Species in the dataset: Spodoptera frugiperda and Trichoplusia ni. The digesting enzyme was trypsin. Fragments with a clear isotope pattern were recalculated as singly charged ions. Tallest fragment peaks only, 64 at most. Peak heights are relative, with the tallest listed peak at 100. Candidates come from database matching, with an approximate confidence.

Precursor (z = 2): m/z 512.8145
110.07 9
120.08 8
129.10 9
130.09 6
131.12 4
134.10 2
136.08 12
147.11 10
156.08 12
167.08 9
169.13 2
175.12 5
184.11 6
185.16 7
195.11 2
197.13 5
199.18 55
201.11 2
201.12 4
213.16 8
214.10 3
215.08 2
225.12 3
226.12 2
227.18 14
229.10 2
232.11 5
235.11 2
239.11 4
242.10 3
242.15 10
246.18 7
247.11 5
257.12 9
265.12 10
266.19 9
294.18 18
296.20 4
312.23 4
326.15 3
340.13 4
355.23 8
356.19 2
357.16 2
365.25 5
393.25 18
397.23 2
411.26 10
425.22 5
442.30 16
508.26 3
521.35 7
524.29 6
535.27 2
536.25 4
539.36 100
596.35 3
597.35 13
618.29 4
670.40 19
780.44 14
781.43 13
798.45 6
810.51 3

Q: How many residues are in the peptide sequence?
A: Peptide length = 9 residues.

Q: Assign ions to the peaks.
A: y1-H2O (129.10) | y1-NH3 (130.09) | y1 (147.11) | int(PV-CO) (169.13) | int(PP) (195.11) | int(PV) (197.13) | a2 (199.18) | int(MP-CO) (201.11) | b2 (227.18) | int(MP) (229.10) | int(LQ) (242.15) | y2 (246.18) | int(PPV) (294.18) | int(PVV) (296.20) | int(MPP) (326.15) | b3 (355.23) | int(QMP) (357.16) | int(PPVV) (393.25) | int(MPPV) (425.22) | y4 (442.30) | y5 (539.36) | y6 (670.40) | y7-NH3 (781.43) | y7 (798.45)

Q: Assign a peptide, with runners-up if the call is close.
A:
1. LLQMPPVVK | 0.99

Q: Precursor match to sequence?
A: Theoretical m/z 512.8148; mass error -0.6 ppm.

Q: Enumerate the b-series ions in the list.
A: b2 and b3.